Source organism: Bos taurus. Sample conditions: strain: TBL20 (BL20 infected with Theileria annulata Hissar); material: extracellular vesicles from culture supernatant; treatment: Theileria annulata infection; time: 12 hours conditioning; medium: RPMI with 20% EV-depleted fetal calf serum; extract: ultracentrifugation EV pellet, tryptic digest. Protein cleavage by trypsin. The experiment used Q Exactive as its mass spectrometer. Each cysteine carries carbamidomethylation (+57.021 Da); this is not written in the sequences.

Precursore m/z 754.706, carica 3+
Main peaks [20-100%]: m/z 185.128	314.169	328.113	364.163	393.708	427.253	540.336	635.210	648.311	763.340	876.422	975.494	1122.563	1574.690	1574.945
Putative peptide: ALELLIPDDCFVLDNGLCGK [0.99]
Modifications: only the fixed ones; Formula: C99H160N24O32S2; Matched intensity: 83%; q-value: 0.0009; Protein: Macrophage-capping protein (CAPG, Q865V6); Protein positions: 274-293; Organism: Bos taurus; Termini: one end was not made by the enzyme; Order not fixed by the main ion series: A1-L2, I6-C10, N15-L17, C18-K20
Ion assignments:
b2: 185.13
b3: 314.17
int PDD: 328.11
y3: 364.16
b4: 427.25
b5: 540.34
int PDDCF: 635.21
y6: 648.31
y7: 763.34
y8: 876.42
y9: 975.49
y10: 1122.56